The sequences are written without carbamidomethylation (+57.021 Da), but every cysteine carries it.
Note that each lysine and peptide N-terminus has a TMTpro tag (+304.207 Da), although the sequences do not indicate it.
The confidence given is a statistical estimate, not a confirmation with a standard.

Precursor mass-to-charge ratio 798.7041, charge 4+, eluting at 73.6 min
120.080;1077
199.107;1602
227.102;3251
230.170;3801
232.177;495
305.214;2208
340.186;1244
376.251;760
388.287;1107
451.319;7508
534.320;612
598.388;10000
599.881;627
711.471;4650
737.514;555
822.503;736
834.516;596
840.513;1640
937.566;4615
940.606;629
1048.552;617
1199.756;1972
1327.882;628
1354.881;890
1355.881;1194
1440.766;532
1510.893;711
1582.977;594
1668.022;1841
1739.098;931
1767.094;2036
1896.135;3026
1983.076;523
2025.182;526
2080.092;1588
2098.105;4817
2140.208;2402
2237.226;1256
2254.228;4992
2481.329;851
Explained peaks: 451.319: y_1; 598.388: y_2; 711.471: y_3; 840.513: y_4; 937.566: y_5; 737.514: b_1; 1355.881: b_4; 1668.022: b_7; 834.516: b_7²⁺; 1767.094: b_8; 1896.135: b_9; 2025.182: b_10; 2140.208: b_11; 2481.329: b_14; 822.503: y_4-H2O; 2237.226: b_12-H2O; 1327.882: a_4; 1739.098: a_8; 199.107: PT internal; 227.102: PE internal; 340.186: PEL internal; 120.080: immonium F; 305.214: tag ion
Proposed peptide: KEGKPTNVEEDDPELFK
ID confidence: 99%
Mods: only the fixed ones; Molecular formula: C118[13C]28H235N25[15N]8O44; Calculated monoisotopic mass: 3190.7868 Da; Error: +0.2 ppm; Intensity explained: 68%; Protein: DnaJ homolog subfamily C member 8 (Dnajc8, Q6NZB0); Protein positions: 143-159; Taxon: Mus musculus; Order taken from the database: E2-K4, P5-N7

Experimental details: Derived from Mus musculus. Experimental condition: material: chondrocytes; extract: total protein (unenriched); fraction: 04. The protease used was trypsin. The mass spectrometer used for acquisition was Orbitrap Fusion Lumos.